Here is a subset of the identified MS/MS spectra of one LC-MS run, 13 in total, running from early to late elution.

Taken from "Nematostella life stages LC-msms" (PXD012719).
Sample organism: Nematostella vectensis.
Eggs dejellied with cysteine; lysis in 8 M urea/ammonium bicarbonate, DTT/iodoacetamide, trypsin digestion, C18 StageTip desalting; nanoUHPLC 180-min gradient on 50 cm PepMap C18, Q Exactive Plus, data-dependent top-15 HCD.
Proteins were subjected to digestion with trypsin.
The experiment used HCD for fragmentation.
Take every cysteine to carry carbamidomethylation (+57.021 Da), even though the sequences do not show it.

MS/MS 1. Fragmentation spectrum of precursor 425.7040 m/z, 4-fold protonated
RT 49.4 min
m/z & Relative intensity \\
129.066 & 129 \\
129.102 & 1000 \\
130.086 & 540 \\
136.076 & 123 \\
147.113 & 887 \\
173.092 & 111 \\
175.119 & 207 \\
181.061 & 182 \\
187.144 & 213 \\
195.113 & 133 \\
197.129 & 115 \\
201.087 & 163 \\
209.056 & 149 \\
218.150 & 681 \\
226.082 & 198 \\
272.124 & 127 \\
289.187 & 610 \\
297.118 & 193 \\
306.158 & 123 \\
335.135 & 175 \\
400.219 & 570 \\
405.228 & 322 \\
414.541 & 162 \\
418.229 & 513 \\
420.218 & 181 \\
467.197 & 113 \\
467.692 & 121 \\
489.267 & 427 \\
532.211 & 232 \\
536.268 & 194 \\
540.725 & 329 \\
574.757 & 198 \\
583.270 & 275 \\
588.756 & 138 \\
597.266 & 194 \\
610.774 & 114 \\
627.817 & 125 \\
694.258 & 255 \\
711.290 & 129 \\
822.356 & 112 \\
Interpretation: ENAMHEKEELAEAAK
Confidence: high, 90%
Fragment assignments:
m/z 147.113: y1
m/z 218.150: y2
m/z 289.187: y3
m/z 418.229: y4
m/z 489.267: y5
m/z 627.817: y11++
m/z 129.102: y1-H2O
m/z 130.086: y1-NH3
m/z 400.219: y4-H2O
m/z 226.082: b2-H2O
m/z 297.118: b3-H2O
m/z 694.258: b6-H2O
m/z 822.356: b7-H2O
m/z 540.725: b9-H2O++
m/z 597.266: b10-H2O++
m/z 173.092: int. AE-CO
m/z 201.087: int. AE
m/z 272.124: int. AEA

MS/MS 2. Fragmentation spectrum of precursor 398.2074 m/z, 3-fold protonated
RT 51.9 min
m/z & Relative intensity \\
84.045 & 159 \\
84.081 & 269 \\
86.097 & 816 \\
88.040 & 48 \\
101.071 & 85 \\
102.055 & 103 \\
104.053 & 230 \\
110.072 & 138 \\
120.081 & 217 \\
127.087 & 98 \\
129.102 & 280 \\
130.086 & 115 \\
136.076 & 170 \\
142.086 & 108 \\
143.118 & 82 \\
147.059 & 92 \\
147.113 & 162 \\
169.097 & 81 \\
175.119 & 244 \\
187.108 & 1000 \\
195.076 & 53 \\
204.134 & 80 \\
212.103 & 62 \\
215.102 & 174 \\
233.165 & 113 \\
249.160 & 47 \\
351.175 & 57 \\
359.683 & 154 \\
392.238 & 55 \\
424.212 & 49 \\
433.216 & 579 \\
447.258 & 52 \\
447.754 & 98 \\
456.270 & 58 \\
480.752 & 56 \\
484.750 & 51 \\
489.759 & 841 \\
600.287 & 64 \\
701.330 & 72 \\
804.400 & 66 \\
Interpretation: DVIFTGNRDR
Confidence: high, 90%
Fragment assignments:
m/z 175.119: y1
m/z 359.683: y6++
m/z 433.216: y7++
m/z 489.759: y8++
m/z 215.102: b2
m/z 600.287: y5-NH3
m/z 701.330: y6-NH3
m/z 424.212: y7-H2O++
m/z 480.752: y8-H2O++
m/z 88.040: a1
m/z 187.108: a2
m/z 86.097: imm(L/I)
m/z 120.081: imm(F)

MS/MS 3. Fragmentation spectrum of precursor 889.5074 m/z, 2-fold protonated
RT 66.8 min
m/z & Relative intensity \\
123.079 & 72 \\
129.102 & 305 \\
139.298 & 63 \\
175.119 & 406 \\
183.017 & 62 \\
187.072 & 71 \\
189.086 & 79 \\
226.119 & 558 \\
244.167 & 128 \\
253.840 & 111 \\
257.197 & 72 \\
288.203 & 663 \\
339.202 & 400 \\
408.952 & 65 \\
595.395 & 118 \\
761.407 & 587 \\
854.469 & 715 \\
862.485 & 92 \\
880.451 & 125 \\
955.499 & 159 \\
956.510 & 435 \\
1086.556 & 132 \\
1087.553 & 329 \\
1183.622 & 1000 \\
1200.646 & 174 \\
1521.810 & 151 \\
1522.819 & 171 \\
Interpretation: KKPQLPAQLSHFDLR
Confidence: high, 90%
Fragment assignments:
m/z 175.119: y1
m/z 288.203: y2
m/z 1086.556: y9
m/z 1183.622: y10
m/z 1521.810: y13
m/z 761.407: y13++
m/z 257.197: b2
m/z 595.395: b5
m/z 226.119: int. PQ
m/z 339.202: int. PQL
m/z 1522.819: y13 iso1

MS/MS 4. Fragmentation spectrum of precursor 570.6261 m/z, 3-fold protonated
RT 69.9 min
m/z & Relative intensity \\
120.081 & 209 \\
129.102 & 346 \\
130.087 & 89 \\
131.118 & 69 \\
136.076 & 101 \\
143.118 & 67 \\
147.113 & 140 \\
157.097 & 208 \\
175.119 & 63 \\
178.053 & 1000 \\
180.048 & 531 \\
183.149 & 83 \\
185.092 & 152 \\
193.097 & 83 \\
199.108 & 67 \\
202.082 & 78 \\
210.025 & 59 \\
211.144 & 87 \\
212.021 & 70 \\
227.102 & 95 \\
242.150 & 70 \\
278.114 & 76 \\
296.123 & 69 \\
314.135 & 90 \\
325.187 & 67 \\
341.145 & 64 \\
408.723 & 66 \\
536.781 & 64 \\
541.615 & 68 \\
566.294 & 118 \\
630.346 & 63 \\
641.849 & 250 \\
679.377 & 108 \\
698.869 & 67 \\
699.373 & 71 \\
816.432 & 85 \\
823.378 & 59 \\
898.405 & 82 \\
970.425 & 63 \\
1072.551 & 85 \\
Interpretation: SPENPLNAAHLAYNAK
Confidence: very high, 99%
Fragment assignments:
m/z 147.113: y1
m/z 566.294: y5
m/z 679.377: y6
m/z 816.432: y7
m/z 408.723: y7++
m/z 1072.551: y10
m/z 536.781: y10++
m/z 641.849: y12++
m/z 698.869: y13++
m/z 541.615: y15+++
m/z 185.092: b2
m/z 314.135: b3
m/z 129.102: y1-H2O
m/z 130.087: y1-NH3
m/z 296.123: b3-H2O
m/z 157.097: a2
m/z 325.187: int. NPL
m/z 341.145: int. PEN
m/z 136.076: imm(Y)
m/z 699.373: y13++ iso1

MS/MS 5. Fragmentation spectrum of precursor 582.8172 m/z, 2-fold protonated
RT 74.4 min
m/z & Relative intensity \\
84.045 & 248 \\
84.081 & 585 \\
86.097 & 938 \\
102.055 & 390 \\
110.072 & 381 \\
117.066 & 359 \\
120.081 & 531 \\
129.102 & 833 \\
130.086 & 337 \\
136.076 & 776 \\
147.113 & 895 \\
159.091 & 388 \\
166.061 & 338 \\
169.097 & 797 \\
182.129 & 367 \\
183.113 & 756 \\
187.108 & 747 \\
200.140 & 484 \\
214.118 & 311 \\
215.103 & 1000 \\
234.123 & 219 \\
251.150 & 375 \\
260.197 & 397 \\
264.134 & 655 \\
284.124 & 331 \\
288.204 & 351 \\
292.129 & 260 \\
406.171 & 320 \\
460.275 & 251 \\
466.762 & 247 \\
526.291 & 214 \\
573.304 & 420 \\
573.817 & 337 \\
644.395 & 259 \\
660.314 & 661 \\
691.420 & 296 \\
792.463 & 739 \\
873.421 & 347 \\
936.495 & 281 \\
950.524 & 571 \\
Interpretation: VDSATFNAVIK
Confidence: very high, 99%
Fragment assignments:
m/z 147.113: y1
m/z 260.197: y2
m/z 691.420: y6
m/z 792.463: y7
m/z 950.524: y9
m/z 215.103: b2
m/z 129.102: y1-H2O
m/z 130.086: y1-NH3
m/z 466.762: y9-H2O++
m/z 284.124: b3-H2O
m/z 187.108: a2
m/z 573.817: prec-H2O++
m/z 84.081: imm(K-NH3)
m/z 86.097: imm(L/I)
m/z 120.081: imm(F)

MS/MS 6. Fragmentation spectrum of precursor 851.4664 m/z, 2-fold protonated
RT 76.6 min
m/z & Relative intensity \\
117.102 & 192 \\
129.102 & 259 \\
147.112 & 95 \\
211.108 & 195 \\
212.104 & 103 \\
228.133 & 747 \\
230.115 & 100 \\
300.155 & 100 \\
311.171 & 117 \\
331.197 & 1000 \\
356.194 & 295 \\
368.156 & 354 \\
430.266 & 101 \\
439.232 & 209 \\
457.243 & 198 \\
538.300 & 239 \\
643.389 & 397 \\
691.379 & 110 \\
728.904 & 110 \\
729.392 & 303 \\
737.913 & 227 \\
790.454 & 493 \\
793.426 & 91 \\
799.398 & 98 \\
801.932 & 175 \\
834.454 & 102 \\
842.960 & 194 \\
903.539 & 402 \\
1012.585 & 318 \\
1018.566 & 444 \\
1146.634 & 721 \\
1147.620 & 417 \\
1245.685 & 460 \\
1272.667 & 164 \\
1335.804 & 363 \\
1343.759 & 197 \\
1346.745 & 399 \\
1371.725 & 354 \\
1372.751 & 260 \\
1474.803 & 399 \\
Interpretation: VQQTVQDIFGRVPSK
Confidence: very high, 99%
Fragment assignments:
m/z 147.112: y1
m/z 331.197: y3
m/z 430.266: y4
m/z 643.389: y6
m/z 790.454: y7
m/z 903.539: y8
m/z 1018.566: y9
m/z 1146.634: y10
m/z 1245.685: y11
m/z 1346.745: y12
m/z 1474.803: y13
m/z 737.913: y13++
m/z 801.932: y14++
m/z 228.133: b2
m/z 356.194: b3
m/z 457.243: b4
m/z 799.398: b7
m/z 1272.667: b11
m/z 1371.725: b12
m/z 129.102: y1-H2O
m/z 728.904: y13-H2O++
m/z 729.392: y13-NH3++
m/z 793.426: y14-NH3++
m/z 211.108: b2-NH3
m/z 439.232: b4-H2O
m/z 538.300: b5-H2O
m/z 842.960: prec-NH3++
m/z 212.104: int. QT-H2O
m/z 230.115: int. QT

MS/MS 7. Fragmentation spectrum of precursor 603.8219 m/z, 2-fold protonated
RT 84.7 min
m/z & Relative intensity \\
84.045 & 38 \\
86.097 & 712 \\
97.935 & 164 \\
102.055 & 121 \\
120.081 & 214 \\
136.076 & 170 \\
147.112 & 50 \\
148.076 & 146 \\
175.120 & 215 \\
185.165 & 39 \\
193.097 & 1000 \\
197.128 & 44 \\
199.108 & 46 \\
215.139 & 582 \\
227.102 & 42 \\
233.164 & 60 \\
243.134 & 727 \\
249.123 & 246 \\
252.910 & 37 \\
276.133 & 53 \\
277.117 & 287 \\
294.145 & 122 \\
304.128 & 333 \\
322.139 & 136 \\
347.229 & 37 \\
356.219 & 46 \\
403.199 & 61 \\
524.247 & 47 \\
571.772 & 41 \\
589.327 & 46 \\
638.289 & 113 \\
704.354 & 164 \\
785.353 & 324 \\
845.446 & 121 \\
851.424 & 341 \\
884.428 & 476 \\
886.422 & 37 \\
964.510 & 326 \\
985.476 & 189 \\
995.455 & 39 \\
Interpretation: LELFDNQSIK
Confidence: very high, 99%
Fragment assignments:
m/z 147.112: y1
m/z 347.229: y3
m/z 589.327: y5
m/z 704.354: y6
m/z 851.424: y7
m/z 964.510: y8
m/z 243.134: b2
m/z 356.219: b3
m/z 215.139: a2
m/z 84.045: imm(E-H2O)
m/z 86.097: imm(L/I)
m/z 102.055: imm(E)
m/z 120.081: imm(F)

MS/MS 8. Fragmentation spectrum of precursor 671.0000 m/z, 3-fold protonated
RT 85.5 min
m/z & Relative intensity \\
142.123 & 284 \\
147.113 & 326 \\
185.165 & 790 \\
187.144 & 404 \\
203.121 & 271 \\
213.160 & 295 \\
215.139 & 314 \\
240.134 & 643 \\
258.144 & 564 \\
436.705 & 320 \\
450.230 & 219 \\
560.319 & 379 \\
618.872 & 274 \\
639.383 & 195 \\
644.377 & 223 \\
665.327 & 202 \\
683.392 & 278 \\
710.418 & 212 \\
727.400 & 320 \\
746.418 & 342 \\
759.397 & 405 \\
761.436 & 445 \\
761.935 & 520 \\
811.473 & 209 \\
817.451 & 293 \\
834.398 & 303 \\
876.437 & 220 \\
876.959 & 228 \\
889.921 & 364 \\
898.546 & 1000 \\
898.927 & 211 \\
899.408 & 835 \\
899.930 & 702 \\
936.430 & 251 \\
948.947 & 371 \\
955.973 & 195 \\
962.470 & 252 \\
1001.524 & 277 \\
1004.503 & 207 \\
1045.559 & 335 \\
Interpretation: LTQDEYMKEIDQLQQK selected as M+1
Confidence: high, 90%
Fragment assignments:
m/z 147.113: y1
m/z 644.377: y5
m/z 759.397: y6
m/z 1001.524: y8
m/z 834.398: y13++
m/z 948.947: y15++
m/z 215.139: b2
m/z 258.144: y2-NH3
m/z 889.921: y14-NH3++
m/z 187.144: a2

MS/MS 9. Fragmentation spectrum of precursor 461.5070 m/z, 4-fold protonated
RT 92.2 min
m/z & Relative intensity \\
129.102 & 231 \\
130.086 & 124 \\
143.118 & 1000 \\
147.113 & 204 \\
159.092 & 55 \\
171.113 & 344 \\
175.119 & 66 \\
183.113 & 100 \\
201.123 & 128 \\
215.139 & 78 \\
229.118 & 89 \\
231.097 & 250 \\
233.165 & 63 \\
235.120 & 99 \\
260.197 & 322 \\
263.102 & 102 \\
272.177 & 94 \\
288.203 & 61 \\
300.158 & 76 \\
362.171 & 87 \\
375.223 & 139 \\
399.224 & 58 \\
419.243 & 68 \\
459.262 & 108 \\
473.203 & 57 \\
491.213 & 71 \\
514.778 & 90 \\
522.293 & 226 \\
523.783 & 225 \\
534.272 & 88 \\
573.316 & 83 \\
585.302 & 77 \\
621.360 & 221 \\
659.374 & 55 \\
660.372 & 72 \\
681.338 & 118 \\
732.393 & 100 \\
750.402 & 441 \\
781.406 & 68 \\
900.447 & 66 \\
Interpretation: WIGLDLVEGTVRDNKK
Confidence: high, 90%
Fragment assignments:
m/z 147.113: y1
m/z 660.372: y5
m/z 459.262: y8++
m/z 523.783: y9++
m/z 573.316: y10++
m/z 585.302: b5
m/z 129.102: y1-H2O
m/z 130.086: y1-NH3
m/z 514.778: y9-H2O++
m/z 272.177: a2
m/z 159.092: imm(W)

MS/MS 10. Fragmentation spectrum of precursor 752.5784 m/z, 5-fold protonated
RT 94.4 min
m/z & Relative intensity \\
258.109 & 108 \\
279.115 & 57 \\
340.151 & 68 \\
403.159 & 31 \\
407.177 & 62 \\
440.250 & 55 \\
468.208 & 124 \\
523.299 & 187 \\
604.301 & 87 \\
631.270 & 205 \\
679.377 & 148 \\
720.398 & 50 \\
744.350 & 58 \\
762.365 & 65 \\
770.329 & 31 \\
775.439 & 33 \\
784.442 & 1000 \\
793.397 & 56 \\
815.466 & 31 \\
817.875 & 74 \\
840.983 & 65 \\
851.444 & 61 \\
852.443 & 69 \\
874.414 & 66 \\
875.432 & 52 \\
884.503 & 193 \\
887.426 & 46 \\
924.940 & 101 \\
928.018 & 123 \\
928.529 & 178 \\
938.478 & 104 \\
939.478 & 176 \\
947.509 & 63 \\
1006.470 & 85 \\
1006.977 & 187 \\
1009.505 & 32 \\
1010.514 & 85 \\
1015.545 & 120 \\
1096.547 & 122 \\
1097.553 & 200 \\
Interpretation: EVEQYIPEHCVFASNTSSLPITQIAEASKRPEK
Confidence: high, 90%
Fragment assignments:
m/z 815.466: y7
m/z 1015.545: y9
m/z 679.377: y12++
m/z 784.442: y14++
m/z 523.299: y14+++
m/z 840.983: y15++
m/z 884.503: y16++
m/z 928.018: y17++
m/z 762.365: b6
m/z 775.439: y14-H2O++
m/z 340.151: b3-H2O
m/z 468.208: b4-H2O
m/z 631.270: b5-H2O
m/z 744.350: b6-H2O
m/z 258.109: int. EQ
m/z 407.177: int. CVF
m/z 440.250: int. PITQ
m/z 770.329: int. PEHCVF

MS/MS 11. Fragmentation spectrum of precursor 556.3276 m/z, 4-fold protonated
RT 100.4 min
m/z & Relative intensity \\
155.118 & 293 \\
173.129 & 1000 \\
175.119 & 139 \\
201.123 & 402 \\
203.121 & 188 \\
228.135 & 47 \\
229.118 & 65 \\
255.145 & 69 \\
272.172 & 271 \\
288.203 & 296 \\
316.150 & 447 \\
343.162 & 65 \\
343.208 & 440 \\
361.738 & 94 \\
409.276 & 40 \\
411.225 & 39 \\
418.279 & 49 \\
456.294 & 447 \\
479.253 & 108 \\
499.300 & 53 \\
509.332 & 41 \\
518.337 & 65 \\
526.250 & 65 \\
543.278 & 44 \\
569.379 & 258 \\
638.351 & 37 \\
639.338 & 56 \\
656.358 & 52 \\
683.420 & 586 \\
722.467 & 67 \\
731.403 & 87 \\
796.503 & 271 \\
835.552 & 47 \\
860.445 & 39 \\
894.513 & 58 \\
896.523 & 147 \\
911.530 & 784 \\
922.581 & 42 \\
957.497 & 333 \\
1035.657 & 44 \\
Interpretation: VMSLPIRINKLPESLQDIR
Confidence: high, 90%
Fragment assignments:
m/z 175.119: y1
m/z 288.203: y2
m/z 731.403: y6
m/z 860.445: y7
m/z 957.497: y8
m/z 479.253: y8++
m/z 896.523: y15++
m/z 203.121: a2

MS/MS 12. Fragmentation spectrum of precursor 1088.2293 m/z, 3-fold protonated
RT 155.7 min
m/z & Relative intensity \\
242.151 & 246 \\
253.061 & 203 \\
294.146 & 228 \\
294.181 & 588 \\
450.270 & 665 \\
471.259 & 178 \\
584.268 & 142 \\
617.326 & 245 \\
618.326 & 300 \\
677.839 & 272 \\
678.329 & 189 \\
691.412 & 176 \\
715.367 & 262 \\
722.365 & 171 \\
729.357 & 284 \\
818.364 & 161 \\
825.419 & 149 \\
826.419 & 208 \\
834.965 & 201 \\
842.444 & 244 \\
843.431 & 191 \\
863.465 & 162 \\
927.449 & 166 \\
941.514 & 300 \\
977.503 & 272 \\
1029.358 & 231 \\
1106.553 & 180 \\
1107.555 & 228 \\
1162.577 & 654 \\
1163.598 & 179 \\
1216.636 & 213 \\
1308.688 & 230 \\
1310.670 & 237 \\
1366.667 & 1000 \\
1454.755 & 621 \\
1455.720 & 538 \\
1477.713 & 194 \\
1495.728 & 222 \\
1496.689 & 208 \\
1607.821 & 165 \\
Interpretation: IQSSGLEPNLTTMALVIQGFGQNGDIQGVFK
Confidence: high, 90%
Fragment assignments:
m/z 294.181: y2
m/z 450.270: y4
m/z 691.412: y6
m/z 863.465: y8
m/z 977.503: y9
m/z 1162.577: y11
m/z 1366.667: y13
m/z 1607.821: y15
m/z 242.151: b2
m/z 715.367: b7
m/z 1477.713: y14-NH3

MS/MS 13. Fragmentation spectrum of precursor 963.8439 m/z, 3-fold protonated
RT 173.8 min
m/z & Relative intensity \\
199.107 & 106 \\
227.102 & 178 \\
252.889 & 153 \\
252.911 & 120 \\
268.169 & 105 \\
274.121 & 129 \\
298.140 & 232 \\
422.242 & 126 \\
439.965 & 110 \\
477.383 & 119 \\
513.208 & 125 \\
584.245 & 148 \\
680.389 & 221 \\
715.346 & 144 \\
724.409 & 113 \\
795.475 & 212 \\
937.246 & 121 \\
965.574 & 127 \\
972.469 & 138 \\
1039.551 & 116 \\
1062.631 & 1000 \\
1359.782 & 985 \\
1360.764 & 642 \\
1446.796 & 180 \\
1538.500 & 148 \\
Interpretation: ASWEGALICLLQTSPEAPGIFLLFQK
Confidence: high, 90%
Fragment assignments:
m/z 422.242: y3
m/z 268.169: y4++
m/z 795.475: y6
m/z 965.574: y8
m/z 1062.631: y9
m/z 1359.782: y12
m/z 680.389: y12++
m/z 1446.796: y13
m/z 715.346: b7
m/z 513.208: b5-H2O
m/z 584.245: b6-H2O
m/z 199.107: int. PE-CO
m/z 227.102: int. PE
m/z 274.121: int. SW
m/z 298.140: int. PEA